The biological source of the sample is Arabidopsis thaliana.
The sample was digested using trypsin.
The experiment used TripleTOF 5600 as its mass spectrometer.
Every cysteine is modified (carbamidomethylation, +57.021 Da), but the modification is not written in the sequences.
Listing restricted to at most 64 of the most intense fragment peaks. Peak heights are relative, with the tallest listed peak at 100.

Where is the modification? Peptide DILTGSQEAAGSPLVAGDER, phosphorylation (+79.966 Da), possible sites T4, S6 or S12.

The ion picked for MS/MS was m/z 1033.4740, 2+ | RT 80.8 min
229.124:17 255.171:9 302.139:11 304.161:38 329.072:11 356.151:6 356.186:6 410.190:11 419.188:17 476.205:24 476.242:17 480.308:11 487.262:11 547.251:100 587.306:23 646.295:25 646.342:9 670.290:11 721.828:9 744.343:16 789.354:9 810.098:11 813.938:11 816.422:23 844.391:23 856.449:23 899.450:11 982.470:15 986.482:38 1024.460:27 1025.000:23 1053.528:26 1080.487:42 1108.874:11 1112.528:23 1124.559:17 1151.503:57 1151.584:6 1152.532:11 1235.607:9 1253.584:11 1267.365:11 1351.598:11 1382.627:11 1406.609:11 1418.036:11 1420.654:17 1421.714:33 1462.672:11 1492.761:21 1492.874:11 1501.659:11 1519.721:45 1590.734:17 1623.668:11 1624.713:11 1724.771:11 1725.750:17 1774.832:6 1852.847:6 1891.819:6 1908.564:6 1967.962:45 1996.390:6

The site is S12, and the peptide is written DILTGSQEAAGS(+79.97)PLVAGDER. Looking at b(10) at 986.482, y(10) at 1080.487 and y(11) at 1151.503, the match is with S12, not with S6. On the basis of b(10) at 986.482, y(10) at 1080.487 and y(11) at 1151.503, the site that fits is S12, not T4.

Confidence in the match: 99%
Interpreted peaks:
y(5)	547.251
y(11)	1151.503
b(15)	1519.721
y(10)	1080.487
b(10)	986.482
y(2)	304.161
b(15)-H3PO4	1421.714
p-H2O²⁺	1024.460
y(11)-H3PO4	1053.528
y(4)	476.205
b(6)	587.306
b(8)	844.391
y(8)	856.449
b(12)-H3PO4	1112.528
b(16)-H3PO4	1492.761
y(3)	419.188
y(12)-H3PO4	1124.559
b(14)	1420.654
b(16)	1590.734
y(13)	1351.598
y(17)	1724.771
b(19)	1891.819